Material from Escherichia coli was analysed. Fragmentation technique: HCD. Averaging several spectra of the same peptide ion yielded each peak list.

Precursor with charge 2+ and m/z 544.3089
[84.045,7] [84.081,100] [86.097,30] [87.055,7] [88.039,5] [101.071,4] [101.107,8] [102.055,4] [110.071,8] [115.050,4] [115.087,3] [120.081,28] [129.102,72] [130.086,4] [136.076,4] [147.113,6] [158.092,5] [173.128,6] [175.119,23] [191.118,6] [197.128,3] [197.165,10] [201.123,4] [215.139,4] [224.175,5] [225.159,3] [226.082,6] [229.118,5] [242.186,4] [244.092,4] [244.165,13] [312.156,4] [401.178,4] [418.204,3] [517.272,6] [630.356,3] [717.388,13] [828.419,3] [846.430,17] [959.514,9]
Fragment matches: 84.045 immonium E-H2O, 84.081 immonium K-NH3, 86.097 immonium L/I, 87.055 immonium N, 101.107 a1, 102.055 immonium E, 158.092 y1-NH3, 175.119 y1, 224.175 b2-H2O, 225.159 b2-NH3, 242.186 b2, 401.178 y3-NH3, 418.204 y3, 517.272 y4, 630.356 y5, 717.388 y6, 828.419 y7-H2O, 846.430 y7, 959.514 y8
Best hit: KLESIVNER (confident)
Mods: none
Monoisotopic mass: 1086.6033 Da
Order not shown by the fragments: N7-E8